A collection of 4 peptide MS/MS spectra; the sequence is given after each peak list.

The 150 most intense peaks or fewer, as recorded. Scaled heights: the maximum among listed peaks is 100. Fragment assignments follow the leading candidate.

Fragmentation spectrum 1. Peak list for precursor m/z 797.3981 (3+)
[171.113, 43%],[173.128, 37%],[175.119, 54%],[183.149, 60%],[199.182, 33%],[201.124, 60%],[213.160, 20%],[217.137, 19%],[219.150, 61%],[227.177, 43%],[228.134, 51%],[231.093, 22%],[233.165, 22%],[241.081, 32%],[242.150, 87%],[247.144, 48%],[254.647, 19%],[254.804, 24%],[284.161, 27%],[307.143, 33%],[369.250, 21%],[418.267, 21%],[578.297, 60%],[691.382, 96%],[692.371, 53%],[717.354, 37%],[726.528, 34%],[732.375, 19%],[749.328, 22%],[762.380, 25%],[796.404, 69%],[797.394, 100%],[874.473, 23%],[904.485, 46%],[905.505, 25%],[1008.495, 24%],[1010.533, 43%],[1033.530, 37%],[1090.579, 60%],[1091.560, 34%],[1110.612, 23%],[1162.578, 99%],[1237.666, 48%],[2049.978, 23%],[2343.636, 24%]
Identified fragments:
y4-NH3^2+: 201.124
a2: 219.150
b2: 247.144
y4: 418.267
y5: 578.297
y6: 691.382
b7: 749.328
y8: 904.485
y9: 1033.530
y10: 1162.578
Candidate: VFAMANDFFAIEENVIC(+57.02)SALK selected as M+1 (prob. 90%)

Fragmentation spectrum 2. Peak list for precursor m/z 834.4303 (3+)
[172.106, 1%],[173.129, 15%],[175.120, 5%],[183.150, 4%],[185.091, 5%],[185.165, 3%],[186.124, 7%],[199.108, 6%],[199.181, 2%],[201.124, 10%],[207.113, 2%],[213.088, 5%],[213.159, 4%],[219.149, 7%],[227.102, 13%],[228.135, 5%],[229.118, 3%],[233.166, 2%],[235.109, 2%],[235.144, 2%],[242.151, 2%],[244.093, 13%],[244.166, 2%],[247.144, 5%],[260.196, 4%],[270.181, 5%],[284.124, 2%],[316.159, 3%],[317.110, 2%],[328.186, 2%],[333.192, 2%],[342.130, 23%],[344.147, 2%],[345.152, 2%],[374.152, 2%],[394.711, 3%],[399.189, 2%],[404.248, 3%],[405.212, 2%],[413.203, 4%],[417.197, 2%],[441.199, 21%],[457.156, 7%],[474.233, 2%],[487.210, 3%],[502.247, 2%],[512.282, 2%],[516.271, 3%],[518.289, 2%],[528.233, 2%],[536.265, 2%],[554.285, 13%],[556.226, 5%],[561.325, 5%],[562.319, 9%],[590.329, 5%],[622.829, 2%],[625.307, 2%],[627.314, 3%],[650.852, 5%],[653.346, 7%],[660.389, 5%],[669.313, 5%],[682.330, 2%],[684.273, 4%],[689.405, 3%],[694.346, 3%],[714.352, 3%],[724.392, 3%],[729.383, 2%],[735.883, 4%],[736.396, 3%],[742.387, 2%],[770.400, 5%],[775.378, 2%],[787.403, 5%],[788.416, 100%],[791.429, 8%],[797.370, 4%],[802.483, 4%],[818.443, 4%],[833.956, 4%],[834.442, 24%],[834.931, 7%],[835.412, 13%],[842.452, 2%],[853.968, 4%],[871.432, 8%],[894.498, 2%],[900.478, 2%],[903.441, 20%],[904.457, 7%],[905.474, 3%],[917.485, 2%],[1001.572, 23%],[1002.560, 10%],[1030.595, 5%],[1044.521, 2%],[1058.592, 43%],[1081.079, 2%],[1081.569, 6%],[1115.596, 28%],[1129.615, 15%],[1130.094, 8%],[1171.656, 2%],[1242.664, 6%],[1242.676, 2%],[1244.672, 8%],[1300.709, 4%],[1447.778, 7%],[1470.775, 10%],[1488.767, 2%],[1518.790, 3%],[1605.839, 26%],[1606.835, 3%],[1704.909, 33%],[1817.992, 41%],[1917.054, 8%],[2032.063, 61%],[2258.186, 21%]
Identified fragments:
internal SI-CO: 173.129
internal DP-CO: 185.091
internal VI-CO: 185.165
internal PE-CO: 199.108
internal SI: 201.124
internal DP: 213.088
internal VI: 213.159
internal PE: 227.102
internal LD: 229.118
b3: 244.093
y2: 260.196
internal ADP: 284.124
internal DVI: 328.186
internal FK(+57.02): 333.192
internal DPE: 342.130
internal EDV: 344.147
y8^2+: 394.711
y4: 404.248
internal VSAF: 405.212
internal PEDV: 441.199
internal DPED: 457.156
internal PEDVI: 554.285
y6: 562.319
y12^2+: 650.852
internal PEDVIV: 653.346
b7: 684.273
y13^2+: 724.392
y8-H2O: 770.400
y8: 788.416
b8: 797.370
y9: 903.441
y20^2+: 1081.079
y11: 1115.596
y21^2+: 1129.615
y12: 1300.709
y13: 1447.778
y14: 1518.790
y15: 1605.839
y15 13C: 1606.835
y16: 1704.909
y17: 1817.992
y18: 1917.054
y19: 2032.063
y21: 2258.186
Candidate: GADPEDVIVSAFK(+57.02)VLDPEGTGSIK (prob. 90%)

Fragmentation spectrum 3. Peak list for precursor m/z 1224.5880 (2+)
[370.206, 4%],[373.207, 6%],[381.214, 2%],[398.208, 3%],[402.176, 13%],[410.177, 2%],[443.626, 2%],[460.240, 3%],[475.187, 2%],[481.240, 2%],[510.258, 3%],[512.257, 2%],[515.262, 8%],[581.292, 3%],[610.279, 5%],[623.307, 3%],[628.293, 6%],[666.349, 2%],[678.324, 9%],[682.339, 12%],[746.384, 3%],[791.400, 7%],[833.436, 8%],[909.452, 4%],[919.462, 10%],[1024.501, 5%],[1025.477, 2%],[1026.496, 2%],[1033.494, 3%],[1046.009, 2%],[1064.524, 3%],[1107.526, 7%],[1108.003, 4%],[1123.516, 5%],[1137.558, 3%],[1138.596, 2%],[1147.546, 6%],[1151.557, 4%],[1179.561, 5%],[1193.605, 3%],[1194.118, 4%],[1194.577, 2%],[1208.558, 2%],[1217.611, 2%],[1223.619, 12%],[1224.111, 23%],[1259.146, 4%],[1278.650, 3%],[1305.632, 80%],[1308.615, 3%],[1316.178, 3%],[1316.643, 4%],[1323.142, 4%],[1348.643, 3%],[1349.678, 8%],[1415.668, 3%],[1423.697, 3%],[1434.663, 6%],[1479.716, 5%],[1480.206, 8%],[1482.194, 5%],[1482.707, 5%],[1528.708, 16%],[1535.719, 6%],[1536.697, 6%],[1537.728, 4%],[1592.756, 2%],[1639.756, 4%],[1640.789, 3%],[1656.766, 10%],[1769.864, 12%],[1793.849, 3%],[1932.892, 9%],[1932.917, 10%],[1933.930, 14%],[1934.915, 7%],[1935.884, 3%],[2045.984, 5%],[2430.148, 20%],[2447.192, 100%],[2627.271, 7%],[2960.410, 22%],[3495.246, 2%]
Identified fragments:
y3: 381.214
b3: 402.176
y4: 510.258
b4: 515.262
y5: 581.292
b5: 678.324
y6: 682.339
b6: 791.400
y8: 909.452
b7: 919.462
y9: 1024.501
b17-NH3^2+: 1025.477
b8: 1033.494
y10: 1137.558
b9: 1147.546
b11: 1423.697
y13: 1528.708
y14-NH3: 1639.756
y14: 1656.766
y15: 1769.864
y16: 1932.917
y16 13C: 1933.930
y17: 2045.984
Candidate: THYLYLQNNYIDQVTAESFK selected as M+1 (prob. 90%)

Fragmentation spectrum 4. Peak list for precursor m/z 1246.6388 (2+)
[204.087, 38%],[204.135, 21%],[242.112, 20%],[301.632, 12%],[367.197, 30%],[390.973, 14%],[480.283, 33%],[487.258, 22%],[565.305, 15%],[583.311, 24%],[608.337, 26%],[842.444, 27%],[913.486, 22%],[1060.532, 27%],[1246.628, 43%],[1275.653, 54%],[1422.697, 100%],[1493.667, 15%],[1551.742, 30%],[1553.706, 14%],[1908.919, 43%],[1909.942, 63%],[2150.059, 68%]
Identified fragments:
y2: 204.135
internal PGS: 242.112
y3: 367.197
y4: 480.283
internal PFLE: 487.258
b6-H2O: 565.305
b6: 583.311
y5: 608.337
y7: 842.444
y8: 913.486
y9: 1060.532
y11: 1275.653
y12: 1422.697
y13: 1551.742
y16: 1908.919
y19: 2150.059
Candidate: LLDPGSPFLEFSQFAAYQLYGK selected as M+1 (prob. 99%)

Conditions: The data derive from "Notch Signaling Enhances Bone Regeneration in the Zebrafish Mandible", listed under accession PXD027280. The biological source of the sample is Danio rerio. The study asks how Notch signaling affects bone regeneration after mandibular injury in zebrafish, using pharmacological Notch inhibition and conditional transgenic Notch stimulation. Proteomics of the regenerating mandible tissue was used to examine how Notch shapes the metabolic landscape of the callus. The peptides result from digestion with trypsin. The mass spectrometer used for acquisition was Q Exactive HF. Processing: isotope clusters collapsed and converted to charge 1; other peaks left as measured.